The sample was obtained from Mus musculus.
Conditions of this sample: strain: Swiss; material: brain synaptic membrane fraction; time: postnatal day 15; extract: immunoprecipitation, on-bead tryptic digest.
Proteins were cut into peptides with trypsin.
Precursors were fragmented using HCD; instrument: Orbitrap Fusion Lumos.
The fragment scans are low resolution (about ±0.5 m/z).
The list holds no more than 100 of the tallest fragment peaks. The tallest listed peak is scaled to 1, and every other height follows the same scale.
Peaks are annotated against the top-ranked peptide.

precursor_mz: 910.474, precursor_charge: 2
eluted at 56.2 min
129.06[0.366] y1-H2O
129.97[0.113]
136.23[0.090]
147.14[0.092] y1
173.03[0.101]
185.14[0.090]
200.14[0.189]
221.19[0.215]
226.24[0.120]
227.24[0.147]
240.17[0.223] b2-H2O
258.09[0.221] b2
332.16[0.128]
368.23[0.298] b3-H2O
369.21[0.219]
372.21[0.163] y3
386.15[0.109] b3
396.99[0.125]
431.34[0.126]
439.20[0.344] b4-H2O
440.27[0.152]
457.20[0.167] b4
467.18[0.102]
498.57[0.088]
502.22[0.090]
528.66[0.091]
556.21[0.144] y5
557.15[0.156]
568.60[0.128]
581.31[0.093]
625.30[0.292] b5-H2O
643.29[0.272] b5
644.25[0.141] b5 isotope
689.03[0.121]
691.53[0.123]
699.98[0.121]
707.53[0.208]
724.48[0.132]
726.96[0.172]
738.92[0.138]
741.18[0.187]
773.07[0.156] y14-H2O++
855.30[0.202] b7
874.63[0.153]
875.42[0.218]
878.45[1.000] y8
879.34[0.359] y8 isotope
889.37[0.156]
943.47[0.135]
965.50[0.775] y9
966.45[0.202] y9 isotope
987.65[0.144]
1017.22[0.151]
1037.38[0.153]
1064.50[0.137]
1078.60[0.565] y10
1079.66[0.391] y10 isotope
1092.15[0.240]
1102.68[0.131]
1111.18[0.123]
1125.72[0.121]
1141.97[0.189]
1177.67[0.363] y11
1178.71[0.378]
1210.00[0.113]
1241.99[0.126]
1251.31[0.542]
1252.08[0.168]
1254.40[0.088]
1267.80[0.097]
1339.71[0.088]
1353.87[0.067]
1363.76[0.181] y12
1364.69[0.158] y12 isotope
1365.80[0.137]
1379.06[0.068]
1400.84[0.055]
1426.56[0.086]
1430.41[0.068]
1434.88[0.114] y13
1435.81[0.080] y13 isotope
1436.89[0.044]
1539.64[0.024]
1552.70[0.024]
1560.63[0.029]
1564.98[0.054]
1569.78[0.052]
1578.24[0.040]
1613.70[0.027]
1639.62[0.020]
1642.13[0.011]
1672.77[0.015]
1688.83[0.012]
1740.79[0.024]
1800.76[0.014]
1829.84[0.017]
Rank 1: EQQAWVISPPQPSPQK - 99%
Chemical formula: C82H126N22O25 | Intensity explained: 47% | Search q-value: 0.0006 | Observed mass: 1818.933 Da | Order not shown by the fragments: E1-Q2, P9-Q11, P12-S13, P14-Q15